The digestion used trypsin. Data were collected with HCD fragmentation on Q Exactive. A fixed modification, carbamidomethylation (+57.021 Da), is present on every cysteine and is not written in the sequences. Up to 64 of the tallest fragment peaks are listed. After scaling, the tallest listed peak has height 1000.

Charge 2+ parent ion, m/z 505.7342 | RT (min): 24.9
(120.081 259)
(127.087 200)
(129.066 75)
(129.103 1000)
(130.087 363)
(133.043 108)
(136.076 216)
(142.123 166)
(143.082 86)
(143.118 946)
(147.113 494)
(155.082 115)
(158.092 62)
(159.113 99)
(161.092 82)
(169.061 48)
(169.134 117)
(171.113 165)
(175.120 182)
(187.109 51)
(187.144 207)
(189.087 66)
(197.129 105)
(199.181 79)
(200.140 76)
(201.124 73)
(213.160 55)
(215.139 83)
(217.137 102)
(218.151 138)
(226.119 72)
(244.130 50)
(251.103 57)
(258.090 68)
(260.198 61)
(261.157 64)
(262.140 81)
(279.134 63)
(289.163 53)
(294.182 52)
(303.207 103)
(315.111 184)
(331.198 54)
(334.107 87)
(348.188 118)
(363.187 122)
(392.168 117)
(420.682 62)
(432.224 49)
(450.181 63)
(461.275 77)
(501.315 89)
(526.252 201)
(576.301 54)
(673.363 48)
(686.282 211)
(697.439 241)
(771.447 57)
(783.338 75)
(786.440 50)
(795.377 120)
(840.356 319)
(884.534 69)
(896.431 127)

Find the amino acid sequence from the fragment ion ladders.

For precursor m/z 505.7342 and charge 2+: neutral mass 1009.454 Da.

The y ladder begins at 19.018 (water plus a proton) and is read from the C-terminus:
y1 147.113: +128.095 = K
y2 262.140: +115.027 = D
y3 363.187: +101.047 = T
y4 526.252: +163.065 = Y
y5 686.282: +160.030 = C(+57.02)
y6 783.338: +97.056 = P
y7 840.356: +57.018 = G
Last y ion to MH+: 170.11 = tentatively A + V, or G + L/I, order unknown

Combined: <gap 170.11>GPCYTDK. These steps give only the mass of each gap.

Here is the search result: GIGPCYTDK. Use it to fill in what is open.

- GI: calculated 170.106, observed 170.11
The whole peptide comes to 1009.454 Da, against 1009.454 measured.

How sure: secure
Matched peaks: 147.113 [y1], 262.140 [y2], 363.187 [y3], 526.252 [y4], 686.282 [y5], 783.338 [y6], 392.168 [y6²⁺], 840.356 [y7], 420.682 [y7²⁺], 171.113 [b2], 129.103 [y1-H2O], 130.087 [y1-NH3], 244.130 [y2-H2O], 143.118 [a2], 200.140 [a3], 315.111 [int(GPC)], 133.043 [immonium C(cam)], 136.076 [immonium Y]